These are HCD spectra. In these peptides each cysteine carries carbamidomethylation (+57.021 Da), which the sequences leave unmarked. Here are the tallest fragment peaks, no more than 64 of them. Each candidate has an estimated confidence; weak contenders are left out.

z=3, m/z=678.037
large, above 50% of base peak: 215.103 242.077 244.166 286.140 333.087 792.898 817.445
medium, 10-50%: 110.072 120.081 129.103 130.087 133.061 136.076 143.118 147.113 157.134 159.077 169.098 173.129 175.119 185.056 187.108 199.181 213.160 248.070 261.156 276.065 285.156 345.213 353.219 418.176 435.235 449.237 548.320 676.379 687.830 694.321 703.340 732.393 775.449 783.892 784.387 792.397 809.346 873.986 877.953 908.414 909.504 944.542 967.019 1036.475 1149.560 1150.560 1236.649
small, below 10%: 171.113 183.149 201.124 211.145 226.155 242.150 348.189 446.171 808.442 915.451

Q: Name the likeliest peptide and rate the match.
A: VDALGLNIYEKDDKLTPK (prob. 99%)

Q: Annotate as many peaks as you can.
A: 215.103 b2, 817.445 y14++, 244.166 y2, 286.140 b3, 129.103 y1-H2O, 967.019 y17++, 909.504 y16++, 187.108 a2, 147.113 y1, 136.076 immonium Y, 1236.649 y10, 873.986 y15++, 285.156 int(GLN), 345.213 y3, 130.087 y1-NH3, 732.393 y12++, 944.542 y8, 226.155 y2-H2O, 808.442 y14-H2O++, 242.150 int(ALG)
Probably co-isolated: DCGIPLSHLQVDGGMTSNK, charge 3, m/z 676.99; its peaks: 261.156 y2, 276.065 b2, 333.087 b3, 348.189 y3, 446.171 b4, 449.237 y4, 694.321 y7, 809.346 y8, 908.414 y9, 1036.475 y10, 1149.560 y11